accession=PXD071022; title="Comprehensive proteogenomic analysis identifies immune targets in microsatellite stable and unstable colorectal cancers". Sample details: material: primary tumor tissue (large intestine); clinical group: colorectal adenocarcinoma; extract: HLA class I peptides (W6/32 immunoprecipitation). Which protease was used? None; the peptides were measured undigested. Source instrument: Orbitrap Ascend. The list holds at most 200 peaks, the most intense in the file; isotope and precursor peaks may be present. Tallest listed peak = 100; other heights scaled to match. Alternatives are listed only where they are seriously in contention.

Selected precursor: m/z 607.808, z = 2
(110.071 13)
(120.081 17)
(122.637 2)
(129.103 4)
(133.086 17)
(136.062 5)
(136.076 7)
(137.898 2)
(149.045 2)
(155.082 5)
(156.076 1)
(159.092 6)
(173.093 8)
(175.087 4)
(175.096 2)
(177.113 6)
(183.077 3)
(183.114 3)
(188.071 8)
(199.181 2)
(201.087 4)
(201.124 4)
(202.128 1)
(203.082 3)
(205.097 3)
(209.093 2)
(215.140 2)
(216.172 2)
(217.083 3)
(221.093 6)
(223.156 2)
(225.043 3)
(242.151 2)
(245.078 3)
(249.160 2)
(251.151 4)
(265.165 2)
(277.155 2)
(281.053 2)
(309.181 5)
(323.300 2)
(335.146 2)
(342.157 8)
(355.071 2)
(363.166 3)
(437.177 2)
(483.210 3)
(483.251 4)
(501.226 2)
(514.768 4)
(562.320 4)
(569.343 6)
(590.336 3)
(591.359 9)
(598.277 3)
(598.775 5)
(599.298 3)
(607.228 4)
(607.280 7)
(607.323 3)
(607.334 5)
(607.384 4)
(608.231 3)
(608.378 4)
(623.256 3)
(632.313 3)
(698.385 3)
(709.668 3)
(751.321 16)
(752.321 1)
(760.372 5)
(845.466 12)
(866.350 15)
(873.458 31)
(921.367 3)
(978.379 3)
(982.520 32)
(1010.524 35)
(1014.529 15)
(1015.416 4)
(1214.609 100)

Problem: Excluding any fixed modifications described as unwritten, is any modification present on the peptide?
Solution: Nope.

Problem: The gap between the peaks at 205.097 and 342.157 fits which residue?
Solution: The match is histidine (H): gap 137.060, residue mass 137.059.

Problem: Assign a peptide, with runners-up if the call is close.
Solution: AEFQRQLHW, 99%

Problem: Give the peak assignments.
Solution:
mz,ion
1214.609,parent
1010.524,b_8
982.520,a_8
873.458,b_7
120.081,immonium F
1014.529,y_7
110.071,immonium H
845.466,a_7
173.093,a_2
342.157,y_2
159.092,immonium W
760.372,b_6
201.087,b_2
183.077,b_2-H2O
632.313,b_5
599.298,parent-NH3++
205.097,y_1

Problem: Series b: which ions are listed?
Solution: b2, b5, b6, b7 and b8.

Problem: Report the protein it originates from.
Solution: Aryl hydrocarbon receptor (AHR, P35869), residues 168 to 176.

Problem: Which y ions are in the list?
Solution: y1, y2 and y7.